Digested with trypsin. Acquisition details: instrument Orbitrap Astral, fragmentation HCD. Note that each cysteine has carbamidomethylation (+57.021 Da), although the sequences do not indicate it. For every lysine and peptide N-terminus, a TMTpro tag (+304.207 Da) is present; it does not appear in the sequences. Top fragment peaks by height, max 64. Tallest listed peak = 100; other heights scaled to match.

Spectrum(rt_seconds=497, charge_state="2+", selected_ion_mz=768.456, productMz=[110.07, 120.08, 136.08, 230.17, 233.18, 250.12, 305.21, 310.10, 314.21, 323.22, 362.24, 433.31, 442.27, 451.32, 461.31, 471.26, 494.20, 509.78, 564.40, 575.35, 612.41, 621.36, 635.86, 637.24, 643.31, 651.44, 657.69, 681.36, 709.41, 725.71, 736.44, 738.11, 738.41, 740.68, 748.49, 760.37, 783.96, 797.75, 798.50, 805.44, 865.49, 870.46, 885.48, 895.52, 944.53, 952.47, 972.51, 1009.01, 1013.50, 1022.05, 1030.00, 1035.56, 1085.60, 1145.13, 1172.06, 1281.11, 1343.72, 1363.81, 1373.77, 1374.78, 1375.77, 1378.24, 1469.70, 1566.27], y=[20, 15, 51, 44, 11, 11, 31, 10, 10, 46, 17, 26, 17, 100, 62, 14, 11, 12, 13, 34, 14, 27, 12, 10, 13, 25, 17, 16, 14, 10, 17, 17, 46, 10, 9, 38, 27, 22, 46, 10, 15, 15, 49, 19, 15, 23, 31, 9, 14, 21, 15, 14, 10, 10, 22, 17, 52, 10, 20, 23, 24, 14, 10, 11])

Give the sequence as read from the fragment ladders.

The uncharged mass of the precursor at m/z 768.456 (2+) is 1534.897 Da.

Reading the y ions from the C-terminus, with water plus a proton (19.018) as the start:
y1 451.32: +432.30 = K(+304.21)
y2 564.40: +113.08 = L/I
y3 651.44: +87.04 = S
y4 798.50: +147.06 = F
Step from the final y ion to the whole peptide (MH+): 737.40 = a gap of unknown composition

We read the b series from the N-terminus, starting from a proton (1.007):
b1 362.24: +361.23 = G with the terminal +304.21
b2 461.31: +99.07 = V
b3 575.35: +114.04 = N
b4 738.41: +163.06 = Y
b5 885.48: +147.07 = F
b6 972.51: +87.03 = S
b7 1085.60: +113.09 = L/I
Last b ion to MH+ minus water: 432.29 = K(+304.21)

The spectrum matches GVNYFSIK, whose calculated mass is 1534.900 Da. Note that the steps do not separate L from I.

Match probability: 99%
Ion assignments:
ion	m/z
y1	451.32
y2	564.40
y3	651.44
y4	798.50
b1	362.24
b2	461.31
b3	575.35
b4	738.41
b5	885.48
b6	972.51
b7	1085.60
y5-NH3	944.53
a2	433.31
immonium F	120.08
immonium Y	136.08
whole tag	305.21